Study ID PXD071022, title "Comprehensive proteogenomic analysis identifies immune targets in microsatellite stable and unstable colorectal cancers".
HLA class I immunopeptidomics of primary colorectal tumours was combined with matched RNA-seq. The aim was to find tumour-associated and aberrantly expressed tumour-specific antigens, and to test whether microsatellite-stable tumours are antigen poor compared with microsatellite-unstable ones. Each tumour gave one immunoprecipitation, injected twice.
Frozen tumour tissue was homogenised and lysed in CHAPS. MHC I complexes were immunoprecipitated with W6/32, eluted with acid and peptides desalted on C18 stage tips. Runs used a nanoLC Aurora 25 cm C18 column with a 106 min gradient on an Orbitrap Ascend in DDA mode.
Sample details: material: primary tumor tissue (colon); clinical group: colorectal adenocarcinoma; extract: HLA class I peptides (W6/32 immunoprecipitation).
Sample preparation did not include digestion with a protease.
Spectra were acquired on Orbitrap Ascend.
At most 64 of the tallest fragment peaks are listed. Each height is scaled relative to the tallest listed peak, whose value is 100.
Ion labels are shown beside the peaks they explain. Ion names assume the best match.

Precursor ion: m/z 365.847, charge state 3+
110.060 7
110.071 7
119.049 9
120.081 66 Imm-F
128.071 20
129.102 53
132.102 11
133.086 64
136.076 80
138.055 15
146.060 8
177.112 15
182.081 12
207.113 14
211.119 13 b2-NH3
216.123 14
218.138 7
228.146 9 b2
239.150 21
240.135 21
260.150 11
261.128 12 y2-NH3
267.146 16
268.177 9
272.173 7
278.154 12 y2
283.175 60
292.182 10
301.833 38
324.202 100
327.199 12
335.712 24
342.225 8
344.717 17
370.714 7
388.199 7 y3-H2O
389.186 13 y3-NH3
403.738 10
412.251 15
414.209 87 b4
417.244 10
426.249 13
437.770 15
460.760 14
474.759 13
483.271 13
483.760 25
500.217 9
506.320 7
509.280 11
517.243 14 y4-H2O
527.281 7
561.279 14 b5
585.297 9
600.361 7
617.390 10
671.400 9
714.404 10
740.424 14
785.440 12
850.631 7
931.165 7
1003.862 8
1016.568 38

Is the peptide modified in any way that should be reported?
No reportable modification.

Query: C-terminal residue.
M (methionine).

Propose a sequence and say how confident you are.
ARADFEQKM (confidence 99%)